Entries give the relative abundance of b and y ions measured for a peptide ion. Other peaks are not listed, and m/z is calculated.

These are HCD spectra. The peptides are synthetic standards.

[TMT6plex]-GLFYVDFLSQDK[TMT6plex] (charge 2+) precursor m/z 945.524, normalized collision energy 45
287.192	100	b1
376.276	60	y1
400.276	96	b2
491.303	10	y2
547.344	83	b3
619.361	6	y3
706.393	14	y4
710.407	36	b4
809.476	10	b5
819.477	4	y5
924.503	55	b6
966.546	5	y6
1071.571	7	b7
1081.573	3	y7
1184.655	2	b8

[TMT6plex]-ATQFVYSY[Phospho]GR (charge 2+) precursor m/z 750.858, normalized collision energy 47
175.119	69	y1
232.140	25	y2
301.207	68	b1
402.255	48	b2
475.170	10	y3
530.314	100	b3
562.202	13	y4
677.382	61	b4
725.265	12	y5
776.450	19	b5
824.334	7	y6
939.514	2	b6
971.402	6	y7

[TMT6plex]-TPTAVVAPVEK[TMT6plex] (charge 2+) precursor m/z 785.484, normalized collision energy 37
331.218	71	b1
376.276	68	y1
505.318	24	y2
529.318	10	b3
600.355	33	b4
604.387	4	y3
699.424	38	b5
701.440	100	y4
772.477	51	y5
798.492	31	b6
869.529	26	b7
871.545	26	y6
970.613	10	y7
1041.651	5	y8
1065.651	2	b9
1142.698	2	y9
1239.751	23	y10

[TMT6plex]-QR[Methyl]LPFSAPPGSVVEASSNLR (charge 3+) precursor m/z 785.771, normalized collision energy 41
120.081	21	F immonium
175.119	55	y1
288.203	11	y2
358.229	10	b1
369.745	8	b4^2
438.233	9	y8^2
443.279	23	b5^2
486.795	88	b6^2
522.314	55	b7^2
528.346	16	b2
570.840	17	b8^2
576.310	19	y5
608.320	14	y12^2
641.430	13	b3
647.347	62	y6
647.877	14	b10^2
656.846	22	y13^2
691.393	39	b11^2
740.927	10	b12^2
776.390	54	y7
875.458	66	y8
972.583	22	b6
974.527	23	y9
1043.620	48	b7
1061.559	18	y10
1118.580	49	y11
1215.633	100	y12
1312.686	24	y13

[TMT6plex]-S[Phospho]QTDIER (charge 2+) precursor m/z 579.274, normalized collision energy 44
175.119	100	y1
304.162	10	y2
397.169	5	b1
417.246	70	y3
532.273	6	y4
633.320	7	y5
741.302	10	b4
761.379	5	y6

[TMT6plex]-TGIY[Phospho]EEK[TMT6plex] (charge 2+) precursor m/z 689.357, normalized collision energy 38
331.218	60	b1
376.276	100	y1
388.239	36	b2
501.323	36	b3
505.318	35	y2
634.361	18	y3
744.353	17	b4
873.396	18	b5
877.391	26	y4
990.475	12	y5
1002.438	22	b6
1047.496	36	y6